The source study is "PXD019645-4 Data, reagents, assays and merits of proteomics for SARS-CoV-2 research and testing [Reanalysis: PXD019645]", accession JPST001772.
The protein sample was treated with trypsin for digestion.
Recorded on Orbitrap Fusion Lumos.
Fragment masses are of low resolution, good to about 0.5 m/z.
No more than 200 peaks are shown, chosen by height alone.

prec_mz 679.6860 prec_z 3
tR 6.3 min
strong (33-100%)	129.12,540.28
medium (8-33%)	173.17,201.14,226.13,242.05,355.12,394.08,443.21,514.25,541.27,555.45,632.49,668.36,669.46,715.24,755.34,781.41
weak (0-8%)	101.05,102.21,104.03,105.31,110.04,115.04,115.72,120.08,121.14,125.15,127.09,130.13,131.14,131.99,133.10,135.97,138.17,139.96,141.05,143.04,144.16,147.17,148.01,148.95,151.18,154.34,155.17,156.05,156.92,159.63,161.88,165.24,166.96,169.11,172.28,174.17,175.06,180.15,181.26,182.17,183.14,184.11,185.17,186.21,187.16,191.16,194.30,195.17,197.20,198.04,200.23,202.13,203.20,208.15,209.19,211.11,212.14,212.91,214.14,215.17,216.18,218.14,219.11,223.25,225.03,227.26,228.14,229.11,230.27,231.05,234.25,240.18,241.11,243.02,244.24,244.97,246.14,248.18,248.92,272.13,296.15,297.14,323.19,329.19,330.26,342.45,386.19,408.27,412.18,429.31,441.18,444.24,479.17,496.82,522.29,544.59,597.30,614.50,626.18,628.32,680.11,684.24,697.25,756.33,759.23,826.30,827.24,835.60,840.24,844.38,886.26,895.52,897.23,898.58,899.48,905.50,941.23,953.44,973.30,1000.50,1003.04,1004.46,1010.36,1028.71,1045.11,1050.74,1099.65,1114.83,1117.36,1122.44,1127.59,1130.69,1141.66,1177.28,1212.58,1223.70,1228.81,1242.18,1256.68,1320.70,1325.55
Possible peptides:
1. AAPKEEAEAMNNLKPPQAK: confident
PTMs: none; Mass error: +0.0 ppm; Backbone bonds with an ion: 12 of 18; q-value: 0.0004; Measured neutral mass: 2036.036 Da; Residues whose order the peaks leave open: A7-N11, P16-Q17
Annotated peaks:
- 104.03: M immonium
- 115.04: a(2)
- 129.12: y(1)-H2O
- 143.04: b(2)
- 147.17: y(1)
- 201.14: y(2)-NH3
- 212.14: a(3)
- 218.14: y(2)
- 329.19: y(3)-NH3
- 443.21: y(4)
- 444.24: y(4) iso1
- 514.25: y(14)^3+
- 522.29: y(5)-H2O
- 540.28: y(5)
- 541.27: y(5) iso1
- 626.18: b(6)
- 632.49: y(17)^3+
- 668.36: y(6)
- 669.46: y(6) iso1
- 781.41: y(7)
- 835.60: y(15)^2+
- 895.52: y(8)
- 899.48: y(16)^2+